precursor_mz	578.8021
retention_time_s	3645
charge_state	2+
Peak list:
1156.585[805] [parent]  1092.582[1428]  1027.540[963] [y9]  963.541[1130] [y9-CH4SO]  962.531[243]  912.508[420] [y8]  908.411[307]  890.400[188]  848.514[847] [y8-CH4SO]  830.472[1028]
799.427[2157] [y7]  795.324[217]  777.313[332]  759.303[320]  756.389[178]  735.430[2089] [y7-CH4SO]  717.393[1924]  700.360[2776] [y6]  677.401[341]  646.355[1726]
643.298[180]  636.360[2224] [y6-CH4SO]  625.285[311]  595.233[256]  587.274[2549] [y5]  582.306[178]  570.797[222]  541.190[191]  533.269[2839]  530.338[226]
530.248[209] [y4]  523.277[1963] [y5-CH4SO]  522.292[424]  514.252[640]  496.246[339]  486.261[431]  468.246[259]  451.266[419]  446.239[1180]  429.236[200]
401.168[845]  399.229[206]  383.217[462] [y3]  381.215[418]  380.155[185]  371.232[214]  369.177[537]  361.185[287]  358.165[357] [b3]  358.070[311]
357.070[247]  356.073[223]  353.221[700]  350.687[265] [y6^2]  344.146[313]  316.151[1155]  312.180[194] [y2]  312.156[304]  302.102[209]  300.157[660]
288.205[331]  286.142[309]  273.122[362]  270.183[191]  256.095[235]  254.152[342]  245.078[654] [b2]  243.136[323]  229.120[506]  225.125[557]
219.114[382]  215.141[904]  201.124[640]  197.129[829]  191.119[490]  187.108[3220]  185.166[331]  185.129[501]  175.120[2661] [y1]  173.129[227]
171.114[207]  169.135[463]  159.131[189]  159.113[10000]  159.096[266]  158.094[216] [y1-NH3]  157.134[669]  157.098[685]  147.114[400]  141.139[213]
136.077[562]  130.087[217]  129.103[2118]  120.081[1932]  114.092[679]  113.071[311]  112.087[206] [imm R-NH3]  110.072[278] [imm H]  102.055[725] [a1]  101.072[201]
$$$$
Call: EDIVLGM(ox)AHR
Match confidence: 0.90
PTMs: oxidation on M7 | Molecular formula: C48H81N15O16S | Monoisotopic mass: 1155.5706 Da | Error: +16.4 ppm | Matched intensity: 31% | Cleavages seen: 9 of 9 | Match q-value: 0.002 | From protein: 2-oxoglutarate dehydrogenase, mitochondrial (KGD1, P20967) | Organism: Saccharomyces cerevisiae | Neutral mass: 1155.590 Da | Peptide ends: one end was not made by the enzyme

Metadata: Species: Saccharomyces cerevisiae. Conditions of this sample: material: mitochondria; genotype: fmp40 deletion; method: Orbitrap Exploris 480, DDA positive mode. The protease used was trypsin. The technique used to fragment the peptides was HCD.